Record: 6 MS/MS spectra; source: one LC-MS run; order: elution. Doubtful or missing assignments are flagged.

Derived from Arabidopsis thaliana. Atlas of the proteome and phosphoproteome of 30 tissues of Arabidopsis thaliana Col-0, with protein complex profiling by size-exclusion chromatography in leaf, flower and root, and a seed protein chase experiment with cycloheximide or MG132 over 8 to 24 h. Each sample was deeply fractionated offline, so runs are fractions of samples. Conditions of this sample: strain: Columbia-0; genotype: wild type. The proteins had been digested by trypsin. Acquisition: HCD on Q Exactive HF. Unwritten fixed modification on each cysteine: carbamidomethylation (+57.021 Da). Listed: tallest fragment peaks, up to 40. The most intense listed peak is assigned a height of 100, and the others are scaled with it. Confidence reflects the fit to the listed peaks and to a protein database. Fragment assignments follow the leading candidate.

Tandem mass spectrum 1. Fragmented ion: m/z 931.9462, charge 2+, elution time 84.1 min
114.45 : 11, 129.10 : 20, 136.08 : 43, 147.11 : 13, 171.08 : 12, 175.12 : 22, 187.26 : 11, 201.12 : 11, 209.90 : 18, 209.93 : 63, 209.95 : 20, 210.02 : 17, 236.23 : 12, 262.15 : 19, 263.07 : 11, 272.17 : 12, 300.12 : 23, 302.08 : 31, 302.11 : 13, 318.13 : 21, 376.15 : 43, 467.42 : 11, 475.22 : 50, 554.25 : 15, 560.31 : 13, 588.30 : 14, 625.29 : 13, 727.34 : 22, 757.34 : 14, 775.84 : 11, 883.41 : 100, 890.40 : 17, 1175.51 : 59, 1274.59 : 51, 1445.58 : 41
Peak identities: y(1)+ +K (147.11); y(8)+ (890.40); y(11)+ +GDI (1175.51); y(12)+ +V (1274.59); b(4)+ (475.22); b(5)+ +L (588.30); y(1)-H2O+ (129.10); a(5)+ (560.31); internal IDM[Oxidation] (376.15); imm Y (136.08)
ID: VIDM[Oxidation]LVGDIYGGTDYSK selected as M+1
Estimated confidence: probable
Backbone bonds with an ion: 5 of 16
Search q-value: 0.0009

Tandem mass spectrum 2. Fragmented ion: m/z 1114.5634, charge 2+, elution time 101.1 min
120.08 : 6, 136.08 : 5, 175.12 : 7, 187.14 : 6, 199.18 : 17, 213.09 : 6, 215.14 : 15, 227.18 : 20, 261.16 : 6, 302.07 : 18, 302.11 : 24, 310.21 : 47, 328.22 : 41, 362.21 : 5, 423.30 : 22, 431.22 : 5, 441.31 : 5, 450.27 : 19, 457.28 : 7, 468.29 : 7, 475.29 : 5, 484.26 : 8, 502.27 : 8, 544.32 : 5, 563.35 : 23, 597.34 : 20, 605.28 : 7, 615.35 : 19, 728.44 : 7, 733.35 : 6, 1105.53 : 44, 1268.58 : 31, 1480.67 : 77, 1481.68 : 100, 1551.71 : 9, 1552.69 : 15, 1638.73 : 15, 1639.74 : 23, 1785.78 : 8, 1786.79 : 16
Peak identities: y(1)+ +R (175.12); y(5)+ (605.28); y(6)+ +Q (733.35); y(9)+ +PQF (1105.53); y(10)+ +Y (1268.58); y(12)+ +PD (1480.67); y(13)+ +A (1551.71); y(14)+ +S (1638.73); y(15)+ +F (1785.78); b(2)+ +LI (227.18); b(3)+ +T (328.22); b(4)+ +I (441.31); b(3)-H2O+ (310.21); b(4)-H2O+ (423.30); b(7)-H2O+ (728.44); a(2)+ (199.18); internal IT-CO (187.14); internal PD (213.09); internal IT (215.14); internal IF (261.16); internal TIF (362.21); internal ITIF (475.29); imm F (120.08); imm Y (136.08); y(12)+ isotope (1481.68); y(14)+ isotope (1639.74); y(15)+ isotope (1786.79)
ID: LITIFSAPDYPQFQATEER selected as M+2
Estimated confidence: secure
Backbone bonds with an ion: 11 of 18
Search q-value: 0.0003

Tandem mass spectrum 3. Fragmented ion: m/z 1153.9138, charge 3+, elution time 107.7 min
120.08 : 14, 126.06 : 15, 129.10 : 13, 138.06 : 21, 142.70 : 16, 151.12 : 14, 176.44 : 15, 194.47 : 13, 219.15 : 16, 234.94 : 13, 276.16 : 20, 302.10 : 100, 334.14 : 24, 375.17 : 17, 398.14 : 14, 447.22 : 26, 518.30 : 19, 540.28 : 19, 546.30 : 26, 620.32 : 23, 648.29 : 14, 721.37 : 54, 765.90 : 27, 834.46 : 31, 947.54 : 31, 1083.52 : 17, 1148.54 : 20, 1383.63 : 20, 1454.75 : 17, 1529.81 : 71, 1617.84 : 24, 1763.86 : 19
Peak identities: y(2)+ +EK (276.16); y(7)+ (721.37); y(8)+ +L (834.46); y(9)+ +I (947.54); y(14)+ (1529.81); b(5)+ (546.30); b(9)+ (1083.52); y(1)-H2O+ (129.10); a(2)+ (219.15); a(5)+ (518.30); internal FEG (334.14); internal PNY (375.17); internal FEGL (447.22); internal PQTNV (540.28); imm F (120.08)
ID: VFEGLPNYYPQTNVAFSPDEQIILTGTSVEK selected as M+3
Estimated confidence: favoured
Competing matches: VFEGLPNYYPQTN[Deamidated]VAFSPDEQIILTGTSVEK selected as M+2 (outside chance)

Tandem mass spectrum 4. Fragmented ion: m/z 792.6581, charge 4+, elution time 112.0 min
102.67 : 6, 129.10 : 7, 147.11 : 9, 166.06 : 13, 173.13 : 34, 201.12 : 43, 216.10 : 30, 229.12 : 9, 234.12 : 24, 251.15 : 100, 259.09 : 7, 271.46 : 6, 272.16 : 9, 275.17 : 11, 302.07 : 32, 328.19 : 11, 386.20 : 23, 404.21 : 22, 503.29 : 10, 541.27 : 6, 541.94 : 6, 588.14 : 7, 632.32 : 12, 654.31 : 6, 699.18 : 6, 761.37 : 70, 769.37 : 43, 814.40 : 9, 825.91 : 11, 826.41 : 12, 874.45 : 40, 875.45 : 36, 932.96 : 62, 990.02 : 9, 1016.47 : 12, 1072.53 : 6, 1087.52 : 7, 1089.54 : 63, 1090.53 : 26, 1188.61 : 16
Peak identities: y(1)+ +K (147.11); y(2)+ +Q (275.17); y(3)+ +E (404.21); y(4)+ +V (503.29); y(5)+ +E (632.32); y(6)+ +E (761.37); y(7)+ +I (874.45); y(9)+ +SQ (1089.54); y(10)+ +V (1188.61); b(2)+ +LH (251.15); b(11)++ (654.31); b(13)++ +TE (769.37); b(14)++ +I (825.91); b(15)++ +V (875.45); b(16)++ +D (932.96); y(1)-H2O+ (129.10); y(3)-H2O+ (386.20); y(9)-NH3+ (1072.53); internal DL-CO (201.12); internal SQ (216.10); internal DL (229.12); internal EE (259.09); internal IVD (328.19); b(14)++ isotope (826.41)
ID: LHPVKDM[Oxidation]NIQDTEIVDLVSQIEEVEQK selected as M+2
Estimated confidence: secure
Backbone bonds with an ion: 15 of 26
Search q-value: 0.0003

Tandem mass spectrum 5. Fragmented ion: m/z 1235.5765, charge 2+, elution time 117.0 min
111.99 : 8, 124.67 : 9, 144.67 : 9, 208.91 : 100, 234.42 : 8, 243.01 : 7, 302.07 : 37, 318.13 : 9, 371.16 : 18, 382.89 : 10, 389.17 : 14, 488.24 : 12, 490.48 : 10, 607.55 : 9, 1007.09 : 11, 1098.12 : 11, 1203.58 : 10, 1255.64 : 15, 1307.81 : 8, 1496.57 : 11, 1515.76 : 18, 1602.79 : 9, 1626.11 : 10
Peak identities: y(11)+ (1255.64); y(13)+ +PY (1515.76); y(14)+ +S (1602.79); b(3)+ +SET (318.13); b(4)+ +A (389.17); b(5)+ +V (488.24); b(4)-H2O+ (371.16)
ID: SETAVTYDSPYPLYAMAFSSLR selected as M+1
Estimated confidence: probable
Backbone bonds with an ion: 6 of 21
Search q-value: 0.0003

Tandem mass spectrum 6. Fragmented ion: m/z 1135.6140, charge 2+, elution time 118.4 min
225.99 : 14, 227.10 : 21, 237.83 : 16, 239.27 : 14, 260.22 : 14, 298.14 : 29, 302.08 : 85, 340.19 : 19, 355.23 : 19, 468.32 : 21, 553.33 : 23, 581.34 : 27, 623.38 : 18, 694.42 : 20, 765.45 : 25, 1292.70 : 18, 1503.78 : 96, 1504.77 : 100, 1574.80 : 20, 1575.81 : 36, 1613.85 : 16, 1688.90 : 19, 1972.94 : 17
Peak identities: y(13)+ (1503.78); y(14)+ +A (1574.80); b(3)+ +APE (298.14); b(6)+ +IGL (581.34); b(7)+ +L (694.42); b(8)+ +A (765.45); a(6)+ (553.33); internal PEI (340.19); internal GLLA (355.23); internal PEIGLL (623.38); y(13)+ isotope (1504.77); y(14)+ isotope (1575.81)
ID: APEIGLLAPDSVLYLDISPER selected as M+2
Estimated confidence: uncertain